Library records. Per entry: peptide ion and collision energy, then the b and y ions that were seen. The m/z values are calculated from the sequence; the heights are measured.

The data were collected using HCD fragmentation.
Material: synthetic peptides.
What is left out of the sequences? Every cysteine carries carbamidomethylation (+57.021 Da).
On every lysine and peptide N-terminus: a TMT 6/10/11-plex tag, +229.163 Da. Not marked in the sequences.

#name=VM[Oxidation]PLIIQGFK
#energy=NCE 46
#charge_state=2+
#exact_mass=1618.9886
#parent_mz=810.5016
[329.239, 999] <b1>
[580.366, 440] <y3>
[376.276, 430] <y1>
[708.424, 210] <y4>
[476.274, 160] <b2>
[523.344, 160] <y2>
[821.508, 160] <y5>
[686.411, 70] <b4>
[934.592, 50] <y6>
[524.342, 30] <y7++>
[799.495, 30] <b5>
[1144.729, 30] <y8>
[573.327, 20] <b3>
END

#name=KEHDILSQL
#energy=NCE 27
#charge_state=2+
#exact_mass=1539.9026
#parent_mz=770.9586
[597.866, 999] <b6++>
[705.411, 849] <b8++>
[541.324, 519] <b5++>
[484.782, 490] <b4++>
[641.382, 370] <b7++>
[1194.725, 70] <b6>
[716.471, 60] <b2>
[825.446, 60] <y7>
[968.557, 60] <b4>
[260.160, 40] <y2>
[587.428, 40] <b1>
[1281.757, 40] <b7>
[347.193, 30] <y3>
[460.277, 30] <y4>
[573.361, 30] <y5>
END

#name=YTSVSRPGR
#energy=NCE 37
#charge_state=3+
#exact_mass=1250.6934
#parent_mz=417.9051
[329.193, 999] <y3>
[581.313, 959] <b3>
[175.119, 579] <y1>
[494.281, 529] <b2>
[393.234, 320] <b1>
[430.241, 300] <y8++>
[680.382, 210] <b4>
[379.717, 140] <y7++>
[539.298, 130] <b8++>
[859.474, 120] <y8>
[767.414, 100] <b5>
[165.100, 90] <y3++>
[232.140, 90] <y2>
[758.427, 90] <y7>
[572.326, 80] <y5>
[462.261, 70] <b6++>
[286.667, 50] <y5++>
[671.395, 50] <y6>
[243.151, 30] <y4++>
[336.201, 30] <y6++>
END

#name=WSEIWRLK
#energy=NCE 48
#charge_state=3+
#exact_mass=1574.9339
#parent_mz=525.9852
[632.324, 999] <b3>
[376.276, 709] <y1>
[489.360, 629] <y2>
[503.282, 390] <b2>
[416.250, 280] <b1>
[745.408, 260] <b4>
[472.816, 120] <y5++>
[580.853, 90] <y7++>
[544.298, 70] <b6++>
[931.488, 60] <b5>
[1160.699, 50] <y7>
[537.337, 30] <y6++>
[645.461, 30] <y3>
[323.234, 20] <y3++>
[831.540, 20] <y4>
END

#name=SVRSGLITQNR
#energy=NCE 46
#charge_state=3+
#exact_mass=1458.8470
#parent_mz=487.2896
[175.119, 999] <y1>
[518.268, 579] <y4>
[415.258, 310] <b6++>
[631.352, 310] <y5>
[317.202, 280] <b1>
[416.271, 240] <b2>
[888.490, 190] <y8>
[801.458, 140] <y7>
[286.690, 130] <b3++>
[417.220, 130] <y3>
[358.716, 120] <b5++>
[643.375, 100] <b10++>
[471.800, 90] <b7++>
[289.162, 70] <y2>
[572.372, 70] <b3>
[744.436, 70] <y6>
[522.324, 50] <b8++>
[829.509, 50] <b6>
[586.353, 30] <b9++>
[330.206, 20] <b4++>
END

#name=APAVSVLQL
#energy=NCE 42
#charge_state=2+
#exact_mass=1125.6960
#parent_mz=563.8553
[655.398, 999] <b5>
[469.297, 490] <b3>
[301.207, 460] <b1>
[568.366, 440] <b4>
[754.466, 320] <b6>
[132.102, 70] <y1>
[260.160, 50] <y2>
[398.260, 40] <b2>
[867.550, 40] <b7>
END

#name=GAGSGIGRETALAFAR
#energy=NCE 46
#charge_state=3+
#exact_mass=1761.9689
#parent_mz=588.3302
[175.119, 999] <y1>
[120.081, 939] <immonium F>
[559.304, 799] <b5>
[593.823, 330] <b11++>
[502.282, 290] <b4>
[650.365, 250] <b12++>
[672.388, 250] <b6>
[464.262, 210] <y4>
[558.304, 200] <b10++>
[749.430, 170] <y7>
[415.250, 160] <b3>
[246.156, 140] <y2>
[287.192, 140] <b1>
[577.346, 140] <y5>
[648.383, 140] <y6>
[358.229, 130] <b2>
[685.883, 130] <b13++>
[878.473, 120] <y8>
[393.224, 110] <y3>
[729.409, 80] <b7>
[443.259, 70] <b8++>
[507.780, 40] <b9++>
[1186.638, 40] <b11>
[794.936, 30] <b15++>
[546.301, 20] <y10++>
[631.354, 20] <y12++>
[703.381, 20] <y14++>
[759.417, 20] <b14++>
[1115.601, 20] <b10>
[517.791, 10] <y9++>
[674.870, 10] <y13++>
[738.900, 10] <y15++>
END